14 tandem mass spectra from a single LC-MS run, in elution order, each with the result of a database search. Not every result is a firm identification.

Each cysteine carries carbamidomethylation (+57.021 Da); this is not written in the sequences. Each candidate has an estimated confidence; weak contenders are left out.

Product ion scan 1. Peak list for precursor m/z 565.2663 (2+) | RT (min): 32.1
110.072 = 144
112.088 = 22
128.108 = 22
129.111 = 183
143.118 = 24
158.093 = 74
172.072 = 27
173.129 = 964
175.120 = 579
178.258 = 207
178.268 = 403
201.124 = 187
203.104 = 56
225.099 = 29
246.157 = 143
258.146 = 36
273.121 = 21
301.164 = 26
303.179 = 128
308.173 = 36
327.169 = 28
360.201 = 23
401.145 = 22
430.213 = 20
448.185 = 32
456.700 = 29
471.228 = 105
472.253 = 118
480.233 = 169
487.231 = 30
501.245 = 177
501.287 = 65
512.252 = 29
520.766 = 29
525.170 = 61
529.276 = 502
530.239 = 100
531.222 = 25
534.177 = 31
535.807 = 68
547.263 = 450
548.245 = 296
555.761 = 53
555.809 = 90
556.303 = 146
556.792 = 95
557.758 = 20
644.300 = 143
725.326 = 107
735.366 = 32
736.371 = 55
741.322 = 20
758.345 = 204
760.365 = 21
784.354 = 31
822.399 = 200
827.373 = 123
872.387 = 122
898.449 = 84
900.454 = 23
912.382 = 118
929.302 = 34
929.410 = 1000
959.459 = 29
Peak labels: y(1) (175.120) | y(2) (246.157) | y(4) (472.253) | y(5) (529.276) | y(6) (644.300) | y(7) (758.345) | y(8) (872.387) | y(9) (929.410) | b(2) (201.124) | b(3) (258.146) | y(1)-NH3 (158.093) | y(5)-NH3 (512.252) | y(7)-NH3 (741.322) | y(9)-NH3 (912.382) | y(9)-NH3 2+ (456.700) | a(2) (173.129) | internal GN (172.072) | internal GNNN[Deamidated] (401.145) | immonium R-NH3 (112.088)
Leading candidate: SIGNNN[Deamidated]GPEAR
P(correct): 99%
Calculated monoisotopic mass: 1128.5160 Da | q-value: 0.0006 | Order taken from the database: S1-I2, P8-E9

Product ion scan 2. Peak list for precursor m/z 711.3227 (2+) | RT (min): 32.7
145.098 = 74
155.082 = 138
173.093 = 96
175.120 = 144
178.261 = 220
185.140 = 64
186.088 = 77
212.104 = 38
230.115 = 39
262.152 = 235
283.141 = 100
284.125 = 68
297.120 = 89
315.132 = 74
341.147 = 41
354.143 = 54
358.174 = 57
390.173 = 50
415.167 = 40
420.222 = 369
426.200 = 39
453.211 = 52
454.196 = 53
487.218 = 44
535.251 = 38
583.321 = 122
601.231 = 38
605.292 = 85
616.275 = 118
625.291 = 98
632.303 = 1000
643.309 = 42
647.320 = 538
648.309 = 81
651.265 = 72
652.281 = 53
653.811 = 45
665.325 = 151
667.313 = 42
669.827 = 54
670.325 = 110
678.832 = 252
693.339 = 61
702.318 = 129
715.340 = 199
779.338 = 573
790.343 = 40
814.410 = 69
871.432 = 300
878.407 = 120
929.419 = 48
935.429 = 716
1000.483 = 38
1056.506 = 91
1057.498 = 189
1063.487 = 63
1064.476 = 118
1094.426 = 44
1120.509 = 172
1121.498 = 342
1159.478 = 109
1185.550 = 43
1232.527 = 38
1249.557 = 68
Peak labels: y(1) (175.120) | y(2) (262.152) | y(4) (420.222) | y(5) (535.251) | y(6) (632.303) | y(7) (779.338) | y(7) 2+ (390.173) | y(8) (878.407) | y(9) (935.429) | y(10) (1064.476) | y(11) (1121.498) | y(12) (1249.557) | b(2) (173.093) | b(4) (358.174) | b(5) (487.218) | b(7) (643.309) | b(8) (790.343) | y(7)-CH4SO (715.340) | y(8)-CH4SO (814.410) | y(9)-CH4SO (871.432) | y(11)-CH4SO (1057.498) | y(12)-CH4SO (1185.550) | y(12)-NH3 (1232.527) | y(12)-H2O 2+ (616.275) | b(2)-H2O (155.082) | b(3)-H2O (283.141) | b(3)-NH3 (284.125) | b(4)-NH3 (341.147) | b(7)-H2O (625.291) | a(2) (145.098) | parent-H2O 2+ (702.318) | internal QG (186.088) | internal TQ-H2O (212.104) | internal TQ (230.115) | internal QGQ[Deamidated] (315.132)
Leading candidate: ATQGQ[Deamidated]GVM[Oxidation]PDGTSR
P(correct): 98%
Calculated monoisotopic mass: 1420.6253 Da | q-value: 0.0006 | Order taken from the database: A1-T2, G11-T12

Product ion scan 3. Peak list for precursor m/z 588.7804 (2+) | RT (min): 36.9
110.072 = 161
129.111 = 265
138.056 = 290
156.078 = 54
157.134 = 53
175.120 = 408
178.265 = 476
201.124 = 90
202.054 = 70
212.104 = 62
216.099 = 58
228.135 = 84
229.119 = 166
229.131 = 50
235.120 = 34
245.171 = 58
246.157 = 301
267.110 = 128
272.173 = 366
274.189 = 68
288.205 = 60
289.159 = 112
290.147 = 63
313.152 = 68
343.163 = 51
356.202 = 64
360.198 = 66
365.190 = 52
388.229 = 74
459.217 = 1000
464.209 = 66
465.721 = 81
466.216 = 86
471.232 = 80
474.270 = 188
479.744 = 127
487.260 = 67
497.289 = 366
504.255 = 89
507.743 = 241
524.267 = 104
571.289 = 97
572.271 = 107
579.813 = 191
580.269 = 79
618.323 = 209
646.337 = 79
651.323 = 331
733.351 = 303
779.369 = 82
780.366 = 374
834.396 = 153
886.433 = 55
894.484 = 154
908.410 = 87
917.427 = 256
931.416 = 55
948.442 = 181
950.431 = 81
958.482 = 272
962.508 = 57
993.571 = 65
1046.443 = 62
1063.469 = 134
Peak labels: y(1) (175.120) | y(2) (290.147) | y(5) (618.323) | y(6) (733.351) | y(7) (834.396) | y(8) (948.442) | y(9) (1063.469) | b(2) (229.119) | b(3) (343.163) | y(8)-NH3 (931.416) | y(8)-H2O 2+ (465.721) | y(8)-NH3 2+ (466.216) | y(9)-NH3 (1046.443) | a(2) (201.124) | parent-NH3 2+ (580.269)
Leading candidate: LDNTN[Deamidated]SQIDR
P(correct): 98%
Calculated monoisotopic mass: 1175.5418 Da | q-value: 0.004 | Order taken from the database: S6-I8

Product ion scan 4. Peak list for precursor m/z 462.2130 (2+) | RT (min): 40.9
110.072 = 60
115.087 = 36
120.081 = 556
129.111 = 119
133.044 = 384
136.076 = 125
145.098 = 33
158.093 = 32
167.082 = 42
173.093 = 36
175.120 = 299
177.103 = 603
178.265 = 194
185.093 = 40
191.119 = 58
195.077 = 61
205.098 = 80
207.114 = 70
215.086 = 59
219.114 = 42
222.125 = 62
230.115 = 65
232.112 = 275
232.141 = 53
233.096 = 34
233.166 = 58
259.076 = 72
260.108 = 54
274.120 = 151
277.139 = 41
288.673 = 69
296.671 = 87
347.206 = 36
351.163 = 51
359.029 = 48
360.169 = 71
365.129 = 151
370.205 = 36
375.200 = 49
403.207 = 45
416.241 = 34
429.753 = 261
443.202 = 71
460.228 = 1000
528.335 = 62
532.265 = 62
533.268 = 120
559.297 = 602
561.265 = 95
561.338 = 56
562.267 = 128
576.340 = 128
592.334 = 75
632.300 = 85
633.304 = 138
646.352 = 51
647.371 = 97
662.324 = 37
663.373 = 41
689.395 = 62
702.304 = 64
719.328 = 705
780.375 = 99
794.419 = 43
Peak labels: y(1) (175.120) | y(3) (403.207) | y(4) (460.228) | y(5) (559.297) | y(6) (719.328) | y(6) 2+ (360.169) | b(2) (205.098) | b(3) (365.129) | y(1)-NH3 (158.093) | y(4)-NH3 (443.202) | y(6)-NH3 (702.304) | a(2) (177.103) | internal CV-CO (232.112) | internal CV (260.108) | immonium F (120.081) | immonium C(cam) (133.044)
Leading candidate: GFCVGNNR
P(correct): 99%
Calculated monoisotopic mass: 922.4079 Da | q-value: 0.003 | Order taken from the database: G1-F2

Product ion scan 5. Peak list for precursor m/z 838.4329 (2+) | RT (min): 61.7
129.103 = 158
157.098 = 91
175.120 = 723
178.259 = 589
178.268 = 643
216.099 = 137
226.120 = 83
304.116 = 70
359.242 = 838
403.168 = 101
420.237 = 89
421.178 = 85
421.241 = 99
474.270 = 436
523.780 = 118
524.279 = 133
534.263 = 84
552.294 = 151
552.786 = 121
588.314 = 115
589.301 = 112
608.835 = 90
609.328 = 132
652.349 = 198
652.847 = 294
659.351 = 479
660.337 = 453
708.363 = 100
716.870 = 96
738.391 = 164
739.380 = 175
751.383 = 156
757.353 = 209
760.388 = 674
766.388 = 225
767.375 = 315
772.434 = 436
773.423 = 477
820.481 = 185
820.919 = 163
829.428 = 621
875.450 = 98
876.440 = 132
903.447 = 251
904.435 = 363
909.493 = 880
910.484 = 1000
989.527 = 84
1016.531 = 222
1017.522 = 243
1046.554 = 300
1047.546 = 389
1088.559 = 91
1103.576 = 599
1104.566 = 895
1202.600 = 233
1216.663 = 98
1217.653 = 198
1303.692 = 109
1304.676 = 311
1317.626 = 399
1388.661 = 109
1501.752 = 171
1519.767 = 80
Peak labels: y(1) (175.120) | y(3) (359.242) | y(4) (474.270) | y(5) (589.301) | y(6) (660.337) | y(7) (773.423) | y(8) (910.484) | y(9) (1047.546) | y(9) 2+ (524.279) | y(10) (1104.566) | y(10) 2+ (552.786) | y(11) (1217.653) | y(11) 2+ (609.328) | y(12) (1304.676) | y(12) 2+ (652.847) | y(13) 2+ (716.870) | y(14) (1519.767) | y(14) 2+ (760.388) | b(2) (157.098) | b(8) (766.388) | b(9) (903.447) | b(10) (1016.531) | b(12) (1202.600) | b(13) (1317.626) | b(14) (1388.661) | b(15) (1501.752) | b(15) 2+ (751.383) | y(13)-NH3 2+ (708.363) | b(3)-H2O (226.120) | a(2) (129.103) | a(8) (738.391) | a(9) (875.450) | parent-H2O 2+ (829.428) | internal SQ (216.099)
Leading candidate: GVSQSLGHHIAN[Deamidated]DAIR
P(correct): 90%
Calculated monoisotopic mass: 1674.8438 Da | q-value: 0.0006 | Order taken from the database: G1-V2

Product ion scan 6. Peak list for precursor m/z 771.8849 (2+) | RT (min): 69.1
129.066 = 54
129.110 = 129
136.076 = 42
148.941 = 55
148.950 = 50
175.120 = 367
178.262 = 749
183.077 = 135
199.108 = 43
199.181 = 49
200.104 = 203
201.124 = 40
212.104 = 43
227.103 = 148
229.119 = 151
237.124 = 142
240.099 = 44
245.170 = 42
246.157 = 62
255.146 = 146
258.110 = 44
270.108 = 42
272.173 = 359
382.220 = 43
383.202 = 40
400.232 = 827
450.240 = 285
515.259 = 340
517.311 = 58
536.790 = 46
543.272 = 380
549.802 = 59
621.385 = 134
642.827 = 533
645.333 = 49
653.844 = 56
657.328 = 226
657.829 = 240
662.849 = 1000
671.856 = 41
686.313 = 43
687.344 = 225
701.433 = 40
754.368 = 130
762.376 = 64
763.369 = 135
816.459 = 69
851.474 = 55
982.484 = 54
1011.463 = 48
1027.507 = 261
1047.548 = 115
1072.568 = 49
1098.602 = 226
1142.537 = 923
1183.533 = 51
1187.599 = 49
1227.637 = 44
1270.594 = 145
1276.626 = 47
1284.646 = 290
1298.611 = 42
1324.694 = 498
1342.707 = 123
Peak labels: y(1) (175.120) | y(2) (272.173) | y(3) (400.232) | y(4) (515.259) | y(7) 2+ (450.240) | y(9) 2+ (543.272) | y(11) 2+ (657.328) | b(2) (229.119) | b(9) (1027.507) | b(10) (1142.537) | b(11) (1270.594) | y(2)-NH3 (255.146) | y(3)-H2O (382.220) | y(3)-NH3 (383.202) | y(10)-NH3 (1183.533) | a(2) (201.124) | parent-H2O 2+ (762.376) | y(11) 2+ isotope (657.829)
Leading candidate: VEIDADRIDDQPR at M+1
P(correct): 99%
Calculated monoisotopic mass: 1540.7481 Da | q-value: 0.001 | Order taken from the database: V1-E2, I3-D4, A5-D6, R7-D9

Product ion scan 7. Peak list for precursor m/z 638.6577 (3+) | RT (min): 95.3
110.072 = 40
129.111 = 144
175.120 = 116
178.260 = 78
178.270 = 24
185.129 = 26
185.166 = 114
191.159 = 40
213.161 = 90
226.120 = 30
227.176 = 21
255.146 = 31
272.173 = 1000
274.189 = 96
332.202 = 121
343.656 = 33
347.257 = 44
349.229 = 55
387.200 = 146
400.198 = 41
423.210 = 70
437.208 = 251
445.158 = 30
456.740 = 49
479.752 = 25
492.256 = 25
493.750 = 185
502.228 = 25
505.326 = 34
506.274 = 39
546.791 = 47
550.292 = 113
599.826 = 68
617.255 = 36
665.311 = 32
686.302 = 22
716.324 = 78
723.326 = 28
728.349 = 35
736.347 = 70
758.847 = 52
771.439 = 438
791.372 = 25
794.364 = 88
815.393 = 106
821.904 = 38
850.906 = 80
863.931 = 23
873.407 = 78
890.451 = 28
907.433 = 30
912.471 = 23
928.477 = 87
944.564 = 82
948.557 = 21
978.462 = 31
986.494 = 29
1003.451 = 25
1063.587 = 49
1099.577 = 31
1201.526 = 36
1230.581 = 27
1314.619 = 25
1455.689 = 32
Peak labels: y(1) (175.120) | y(3) (387.200) | y(4) (502.228) | y(7) (791.372) | y(9) (1003.451) | y(13) 2+ (723.326) | y(14) 2+ (758.847) | y(15) 2+ (794.364) | y(16) 2+ (850.906) | b(2) (213.161) | y(12)-NH3 2+ (686.302) | a(2) (185.166)
Leading candidate: VLIAAGNRDPDAFADPDR at M+1
P(correct): 90%
Could also be: VLIAAGNRDPDAFADDPR at M+1 - 10%
These differ by one swap of neighbours.
Calculated monoisotopic mass: 1911.9439 Da | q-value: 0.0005 | Order taken from the database: V1-L2, G6-D9, P10-D11, A12-A14, P16-D17

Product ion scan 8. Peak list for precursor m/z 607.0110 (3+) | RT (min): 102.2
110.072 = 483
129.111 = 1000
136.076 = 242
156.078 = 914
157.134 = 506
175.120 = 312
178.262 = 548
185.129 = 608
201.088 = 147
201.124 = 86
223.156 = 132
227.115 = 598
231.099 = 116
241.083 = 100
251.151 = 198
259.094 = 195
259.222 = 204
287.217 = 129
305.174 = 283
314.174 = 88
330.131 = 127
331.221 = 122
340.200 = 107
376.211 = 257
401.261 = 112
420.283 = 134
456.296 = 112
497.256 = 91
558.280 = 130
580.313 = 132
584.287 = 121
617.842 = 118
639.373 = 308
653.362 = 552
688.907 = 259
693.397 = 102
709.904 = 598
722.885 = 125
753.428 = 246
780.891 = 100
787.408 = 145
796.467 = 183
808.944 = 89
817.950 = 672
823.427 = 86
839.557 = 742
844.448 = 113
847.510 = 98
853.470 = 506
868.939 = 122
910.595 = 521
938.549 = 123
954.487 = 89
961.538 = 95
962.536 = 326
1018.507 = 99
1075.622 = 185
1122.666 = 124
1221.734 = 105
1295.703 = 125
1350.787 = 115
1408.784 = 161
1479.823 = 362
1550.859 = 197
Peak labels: y(1) (156.078) | y(2) (227.115) | y(3) (340.200) | y(12) 2+ (639.373) | y(13) 2+ (688.907) | y(14) 2+ (753.428) | y(15) 2+ (817.950) | y(16) 2+ (853.470) | b(2) (185.129) | b(3) (314.174) | b(14) (1479.823) | y(10)-NH3 (1075.622) | y(15)-H2O 2+ (808.944) | a(2) (157.134) | internal AEE (330.131) | immonium H (110.072)
Leading candidate: IAEEVNASTRPVVLIAH
P(correct): 99%
Calculated monoisotopic mass: 1817.9999 Da | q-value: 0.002 | Order taken from the database: N6-L14

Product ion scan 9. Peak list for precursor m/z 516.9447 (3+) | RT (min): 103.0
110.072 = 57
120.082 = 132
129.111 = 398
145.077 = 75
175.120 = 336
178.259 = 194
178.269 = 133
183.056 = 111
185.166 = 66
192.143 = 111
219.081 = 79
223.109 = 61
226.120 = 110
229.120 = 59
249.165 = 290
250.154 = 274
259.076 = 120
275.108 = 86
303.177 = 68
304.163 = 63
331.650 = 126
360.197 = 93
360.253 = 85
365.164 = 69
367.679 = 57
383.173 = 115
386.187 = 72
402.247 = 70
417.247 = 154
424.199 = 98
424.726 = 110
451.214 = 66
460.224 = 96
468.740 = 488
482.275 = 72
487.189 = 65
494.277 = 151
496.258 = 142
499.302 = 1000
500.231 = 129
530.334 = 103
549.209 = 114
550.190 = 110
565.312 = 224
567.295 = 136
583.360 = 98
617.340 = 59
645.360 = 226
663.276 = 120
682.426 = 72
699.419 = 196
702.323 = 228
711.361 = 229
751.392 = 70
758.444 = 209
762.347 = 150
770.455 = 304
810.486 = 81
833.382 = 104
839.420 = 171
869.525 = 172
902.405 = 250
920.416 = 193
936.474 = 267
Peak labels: y(1) (175.120) | y(3) (402.247) | y(4) (499.302) | y(4) 2+ (250.154) | y(6) (699.419) | y(7) (770.455) | y(8) (869.525) | y(4)-NH3 (482.275) | b(5)-H2O (549.209) | b(5)-NH3 (550.190) | b(5)-H2O 2+ (275.108) | b(6)-NH3 (663.276) | b(6)-H2O 2+ (331.650) | b(7)-NH3 (762.347) | b(8)-NH3 (833.382) | b(9)-NH3 (920.416) | b(9)-H2O 2+ (460.224) | immonium H (110.072)
Leading candidate: QN[Deamidated]DAHLVASIPQVR
P(correct): 85%
Calculated monoisotopic mass: 1547.8056 Da | Order taken from the database: Q1-L6, S9-I10, Q12-V13

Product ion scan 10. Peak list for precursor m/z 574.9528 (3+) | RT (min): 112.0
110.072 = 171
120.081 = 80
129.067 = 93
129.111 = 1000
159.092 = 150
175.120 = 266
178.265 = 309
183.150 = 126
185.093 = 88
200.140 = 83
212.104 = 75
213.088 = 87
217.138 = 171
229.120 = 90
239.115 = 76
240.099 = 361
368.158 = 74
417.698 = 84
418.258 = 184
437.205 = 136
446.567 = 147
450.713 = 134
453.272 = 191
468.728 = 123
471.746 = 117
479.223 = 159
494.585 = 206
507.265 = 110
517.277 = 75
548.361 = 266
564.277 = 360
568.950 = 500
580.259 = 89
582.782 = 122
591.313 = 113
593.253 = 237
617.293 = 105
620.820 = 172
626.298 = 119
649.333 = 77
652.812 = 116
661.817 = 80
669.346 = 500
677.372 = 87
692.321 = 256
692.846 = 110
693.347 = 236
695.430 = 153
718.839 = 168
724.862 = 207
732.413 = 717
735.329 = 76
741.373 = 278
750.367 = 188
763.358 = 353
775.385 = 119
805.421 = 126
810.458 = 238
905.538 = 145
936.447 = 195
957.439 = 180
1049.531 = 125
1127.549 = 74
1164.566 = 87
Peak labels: no assignments
Leading candidate: unidentified

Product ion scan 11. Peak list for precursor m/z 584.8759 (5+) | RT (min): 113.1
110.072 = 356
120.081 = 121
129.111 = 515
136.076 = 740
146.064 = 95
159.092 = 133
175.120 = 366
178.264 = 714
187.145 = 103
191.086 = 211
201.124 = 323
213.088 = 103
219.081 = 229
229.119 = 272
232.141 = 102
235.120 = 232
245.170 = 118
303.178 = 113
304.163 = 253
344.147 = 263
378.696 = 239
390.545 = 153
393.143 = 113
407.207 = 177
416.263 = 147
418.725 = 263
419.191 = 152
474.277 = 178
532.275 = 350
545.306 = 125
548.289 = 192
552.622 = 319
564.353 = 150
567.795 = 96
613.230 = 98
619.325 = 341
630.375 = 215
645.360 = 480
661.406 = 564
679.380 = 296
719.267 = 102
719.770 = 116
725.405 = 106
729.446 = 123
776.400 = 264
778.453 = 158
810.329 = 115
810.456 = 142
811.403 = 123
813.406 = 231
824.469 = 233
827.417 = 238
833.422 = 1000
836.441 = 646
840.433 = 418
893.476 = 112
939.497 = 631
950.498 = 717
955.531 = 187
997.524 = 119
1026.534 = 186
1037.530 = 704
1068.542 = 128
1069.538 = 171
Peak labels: y(1) (175.120) | y(2) (232.141) | y(3) (303.178) | y(4) (416.263) | y(5) (545.306) | y(8) (836.441) | y(8) 2+ (418.725) | y(11) 3+ (390.545) | b(10) 2+ (613.230) | b(12) 2+ (719.267) | b(14)-H2O 2+ (810.329) | immonium H (110.072) | immonium W (159.092) | b(12) 2+ isotope (719.770)
Leading candidate: SDWHGWM[Oxidation]GHDPDISLPHVPGHELAGR at M+1
P(correct): 75%
Could also be: SDW[Oxidation]HGWMGHDPDISLPHVPGHELAGR at M+1 - 5%; SDWHGW[Oxidation]MGHDPDISLPHVPGHELAGR at M+1 - 5%
The fragments leave the site open.

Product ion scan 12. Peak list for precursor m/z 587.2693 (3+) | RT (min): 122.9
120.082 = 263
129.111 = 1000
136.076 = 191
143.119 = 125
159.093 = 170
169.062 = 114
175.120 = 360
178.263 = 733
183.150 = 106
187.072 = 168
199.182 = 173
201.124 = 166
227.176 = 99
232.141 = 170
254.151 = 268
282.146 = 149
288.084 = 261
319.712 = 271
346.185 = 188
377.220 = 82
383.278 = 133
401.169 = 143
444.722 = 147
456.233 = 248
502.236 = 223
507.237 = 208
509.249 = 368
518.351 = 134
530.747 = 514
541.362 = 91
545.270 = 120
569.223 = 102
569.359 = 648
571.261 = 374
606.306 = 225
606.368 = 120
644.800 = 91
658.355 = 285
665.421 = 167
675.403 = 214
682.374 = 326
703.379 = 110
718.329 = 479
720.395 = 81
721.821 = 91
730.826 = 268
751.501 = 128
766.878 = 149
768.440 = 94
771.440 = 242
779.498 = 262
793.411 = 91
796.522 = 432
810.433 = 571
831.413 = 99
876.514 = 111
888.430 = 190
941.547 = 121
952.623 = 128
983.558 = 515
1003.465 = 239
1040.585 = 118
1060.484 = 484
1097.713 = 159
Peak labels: y(1) (175.120) | y(2) (232.141) | y(4) (456.233) | y(5) (571.261) | y(6) (718.329) | y(7) (831.413) | y(8) (888.430) | y(8) 2+ (444.722) | y(9) (1003.465) | y(9) 2+ (502.236) | y(10) (1060.484) | y(10) 2+ (530.747) | y(12) 2+ (644.800) | y(14) 2+ (730.826) | b(2) (187.072) | y(14)-H2O 2+ (721.821) | b(2)-H2O (169.062) | b(3)-H2O (282.146) | b(6)-H2O (569.223) | internal GDD (288.084) | internal IGDD (401.169) | immonium F (120.082)
Leading candidate: EGIGDDLGN[Deamidated]GLFDSHGR
P(correct): 99%
Calculated monoisotopic mass: 1758.7809 Da | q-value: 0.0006 | Order taken from the database: E1-G2, G4-D5, D6-L7, S14-H15

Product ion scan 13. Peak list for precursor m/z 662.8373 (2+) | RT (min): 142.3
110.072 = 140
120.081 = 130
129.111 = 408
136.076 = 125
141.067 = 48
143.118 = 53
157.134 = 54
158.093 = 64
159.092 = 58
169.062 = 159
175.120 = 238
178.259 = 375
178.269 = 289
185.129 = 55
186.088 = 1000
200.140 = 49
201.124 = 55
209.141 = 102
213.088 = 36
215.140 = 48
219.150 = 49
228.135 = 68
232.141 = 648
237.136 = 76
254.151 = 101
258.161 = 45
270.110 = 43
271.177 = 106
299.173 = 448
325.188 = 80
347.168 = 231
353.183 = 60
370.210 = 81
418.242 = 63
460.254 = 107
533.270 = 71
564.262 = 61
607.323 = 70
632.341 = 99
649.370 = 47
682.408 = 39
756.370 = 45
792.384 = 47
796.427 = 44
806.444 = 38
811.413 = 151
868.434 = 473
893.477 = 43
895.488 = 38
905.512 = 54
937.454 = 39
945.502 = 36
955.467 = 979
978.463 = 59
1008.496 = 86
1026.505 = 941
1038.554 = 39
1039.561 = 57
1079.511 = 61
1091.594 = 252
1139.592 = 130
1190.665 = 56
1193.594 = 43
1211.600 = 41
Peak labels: y(1) (175.120) | y(2) (232.141) | y(3) (347.168) | y(4) (460.254) | y(5) (607.323) | y(7) (811.413) | y(8) (868.434) | y(9) (955.467) | y(10) (1026.505) | y(11) (1139.592) | b(2) (186.088) | b(3) (299.173) | b(4) (370.210) | y(9)-H2O (937.454) | y(10)-H2O (1008.496) | b(2)-NH3 (169.062) | b(4)-NH3 (353.183) | a(2) (158.093) | a(3) (271.177) | internal IA-CO (157.134) | internal IA (185.129) | internal NI-CO (200.140) | internal NI (228.135) | immonium F (120.081)
Leading candidate: ANIASGFGFLN[Deamidated]GR
P(correct): 99%
Calculated monoisotopic mass: 1323.6571 Da | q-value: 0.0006 | Order taken from the database: A1-N2, F7-G8

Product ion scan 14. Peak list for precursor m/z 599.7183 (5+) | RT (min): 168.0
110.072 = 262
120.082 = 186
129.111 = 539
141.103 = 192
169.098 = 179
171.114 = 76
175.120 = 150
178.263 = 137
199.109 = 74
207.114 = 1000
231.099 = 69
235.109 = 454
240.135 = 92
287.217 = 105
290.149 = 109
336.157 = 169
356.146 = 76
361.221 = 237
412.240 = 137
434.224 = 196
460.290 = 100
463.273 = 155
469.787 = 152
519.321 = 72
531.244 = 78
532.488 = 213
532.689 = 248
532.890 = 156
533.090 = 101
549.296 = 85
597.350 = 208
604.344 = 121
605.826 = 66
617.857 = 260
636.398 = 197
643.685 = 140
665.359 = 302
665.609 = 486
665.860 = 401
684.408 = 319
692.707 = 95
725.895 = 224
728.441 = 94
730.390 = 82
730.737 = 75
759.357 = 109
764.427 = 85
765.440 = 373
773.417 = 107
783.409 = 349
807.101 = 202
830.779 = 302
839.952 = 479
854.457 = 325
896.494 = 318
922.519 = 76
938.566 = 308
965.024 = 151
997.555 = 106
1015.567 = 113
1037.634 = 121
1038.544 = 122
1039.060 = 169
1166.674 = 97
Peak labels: y(1) (175.120) | y(3) (361.221) | y(4) (460.290) | y(5) (597.350) | y(8) (922.519) | y(11) 2+ (617.857) | y(11) 3+ (412.240) | y(13) 2+ (725.895) | y(14) 2+ (783.409) | y(15) 2+ (839.952) | y(16) 2+ (896.494) | y(17) 2+ (965.024) | y(17) 3+ (643.685) | y(18) 3+ (692.707) | y(20) 3+ (773.417) | y(21) 3+ (807.101) | y(22) 3+ (830.779) | y(23) 3+ (854.457) | y(24) 5+ (532.488) | b(2) (235.109) | b(3) (336.157) | a(2) (207.114) | internal PA-CO (141.103) | internal PA (169.098) | internal TP-CO (171.114) | internal TP (199.109) | internal TE (231.099) | internal PAA (240.135) | immonium H (110.072) | immonium F (120.082) | y(24) 5+ isotope (532.689) | y(24) 5+ 2nd isotope (532.890) | y(24) 5+ 3rd isotope (533.090)
Leading candidate: SFTPAATEIFHLLDTDVGRPLDHVVSR at M+1
P(correct): 99%
Calculated monoisotopic mass: 2992.5407 Da | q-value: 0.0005 | Order taken from the database: S1-F2, E8-I9, T15-D16, V17-R19, P20-D22, V25-S26

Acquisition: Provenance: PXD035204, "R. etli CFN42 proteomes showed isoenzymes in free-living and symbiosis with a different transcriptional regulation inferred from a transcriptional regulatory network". Sample from Rhizobium etli CFN 42. Conditions of this sample: strain: CFN42; material: bacteroids from root nodules; setting: symbiosis with Phaseolus vulgaris; time: 18 days post-inoculation. The peptides result from digestion with trypsin. Acquisition details: instrument LTQ, fragmentation HCD.